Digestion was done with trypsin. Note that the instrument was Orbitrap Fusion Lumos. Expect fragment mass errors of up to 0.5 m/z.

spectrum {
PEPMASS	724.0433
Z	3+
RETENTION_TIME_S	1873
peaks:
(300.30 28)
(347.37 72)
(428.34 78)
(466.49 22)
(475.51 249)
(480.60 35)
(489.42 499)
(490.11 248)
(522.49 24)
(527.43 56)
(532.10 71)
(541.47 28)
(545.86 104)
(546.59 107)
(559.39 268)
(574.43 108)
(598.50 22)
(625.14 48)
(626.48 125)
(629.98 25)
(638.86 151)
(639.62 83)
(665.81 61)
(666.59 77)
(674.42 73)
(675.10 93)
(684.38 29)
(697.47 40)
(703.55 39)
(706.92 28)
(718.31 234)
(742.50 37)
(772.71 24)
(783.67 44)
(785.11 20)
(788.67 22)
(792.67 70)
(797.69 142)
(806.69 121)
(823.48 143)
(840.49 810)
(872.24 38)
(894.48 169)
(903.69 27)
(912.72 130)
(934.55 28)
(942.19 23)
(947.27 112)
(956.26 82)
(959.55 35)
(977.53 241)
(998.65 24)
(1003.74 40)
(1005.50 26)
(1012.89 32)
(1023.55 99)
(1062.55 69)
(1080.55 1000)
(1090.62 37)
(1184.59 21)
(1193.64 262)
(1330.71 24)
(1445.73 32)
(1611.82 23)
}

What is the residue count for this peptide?
Residue count: 20.

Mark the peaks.
347.37 -> y3 | 559.39 -> y5 | 823.48 -> y7 | 894.48 -> y8 | 1023.55 -> y9 | 1080.55 -> y10 | 1193.64 -> y11 | 1330.71 -> y12 | 1445.73 -> y13 | 872.24 -> y16++ | 428.34 -> b4 | 527.43 -> b5 | 626.48 -> b6 | 840.49 -> b8 | 977.53 -> b9 | 489.42 -> b9++ | 1090.62 -> b10 | 545.86 -> b10++ | 574.43 -> b11++ | 638.86 -> b12++ | 674.42 -> b13++ | 1611.82 -> b15 | 806.69 -> b15++ | 912.72 -> b17++ | 956.26 -> b18++ | 1005.50 -> y9-H2O | 1062.55 -> y10-H2O | 998.65 -> y19-H2O++ | 959.55 -> b9-H2O | 629.98 -> b12-H2O++ | 797.69 -> b15-H2O++ | 947.27 -> b18-H2O++ | 697.47 -> a7 | 718.31 -> p-H2O+++

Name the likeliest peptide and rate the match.
1. RGVDVVVDHIGEATYPDSLK | 99%